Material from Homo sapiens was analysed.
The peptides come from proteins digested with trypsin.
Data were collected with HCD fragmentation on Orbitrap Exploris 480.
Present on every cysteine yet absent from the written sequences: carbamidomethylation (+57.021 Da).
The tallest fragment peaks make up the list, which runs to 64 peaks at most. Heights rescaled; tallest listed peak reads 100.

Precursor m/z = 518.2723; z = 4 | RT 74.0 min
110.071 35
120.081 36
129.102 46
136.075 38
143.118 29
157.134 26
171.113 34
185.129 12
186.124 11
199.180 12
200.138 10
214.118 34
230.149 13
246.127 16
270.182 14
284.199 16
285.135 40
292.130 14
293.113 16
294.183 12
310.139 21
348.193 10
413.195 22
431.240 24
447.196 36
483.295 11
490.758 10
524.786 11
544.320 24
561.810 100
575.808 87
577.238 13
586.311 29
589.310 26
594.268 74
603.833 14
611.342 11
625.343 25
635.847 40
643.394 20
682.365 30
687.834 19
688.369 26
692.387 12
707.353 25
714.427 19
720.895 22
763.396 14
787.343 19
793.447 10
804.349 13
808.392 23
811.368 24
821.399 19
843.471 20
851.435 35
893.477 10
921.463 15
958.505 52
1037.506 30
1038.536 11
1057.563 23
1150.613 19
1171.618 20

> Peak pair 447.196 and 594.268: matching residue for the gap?
They sit 147.072 apart, and that matches phenylalanine (F) (residue mass 147.068).

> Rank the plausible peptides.
TKLEEHLEGIVNIFHQY
ID confidence: secure

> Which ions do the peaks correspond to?
110.071 (imm H), 120.081 (imm F), 136.075 (imm Y), 230.149 (b2), 270.182 (internal GIV), 292.130 (y2-H2O), 293.113 (y2-NH3), 310.139 (y2), 413.195 (internal FHQ), 447.196 (y3), 490.758 (b8^2), 575.808 (b10^2), 577.238 (y4-NH3), 594.268 (y4), 625.343 (b11^2), 682.365 (b12^2), 707.353 (y5), 821.399 (y6), 1150.613 (b10)